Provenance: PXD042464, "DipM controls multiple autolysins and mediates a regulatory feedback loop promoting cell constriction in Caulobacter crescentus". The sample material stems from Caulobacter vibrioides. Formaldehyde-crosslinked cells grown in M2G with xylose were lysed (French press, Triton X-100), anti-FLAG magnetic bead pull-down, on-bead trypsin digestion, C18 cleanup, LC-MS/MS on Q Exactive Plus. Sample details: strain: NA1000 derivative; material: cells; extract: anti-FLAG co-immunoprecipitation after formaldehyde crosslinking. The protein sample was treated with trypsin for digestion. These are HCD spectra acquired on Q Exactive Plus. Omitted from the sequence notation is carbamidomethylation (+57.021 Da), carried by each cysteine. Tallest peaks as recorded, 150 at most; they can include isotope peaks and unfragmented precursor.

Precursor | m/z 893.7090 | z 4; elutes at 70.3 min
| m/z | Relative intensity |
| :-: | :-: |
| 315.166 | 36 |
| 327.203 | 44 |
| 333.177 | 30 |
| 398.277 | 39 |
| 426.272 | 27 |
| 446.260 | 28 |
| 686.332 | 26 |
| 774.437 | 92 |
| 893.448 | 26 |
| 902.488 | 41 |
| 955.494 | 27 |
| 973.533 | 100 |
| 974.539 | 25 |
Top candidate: GVLGVTDEALVSTDFNHIAESSTAALAQTQVIEGK (low, 60%) / something unlisted (low, 40%)
Interpreted peaks: 333.177 (y_3) | 446.260 (y_4) | 774.437 (y_7) | 902.488 (y_8) | 973.533 (y_9) | 327.203 (b_4) | 426.272 (b_5) | 315.166 (y_3-H2O) | 398.277 (a_5) | 974.539 (y_9 isotope)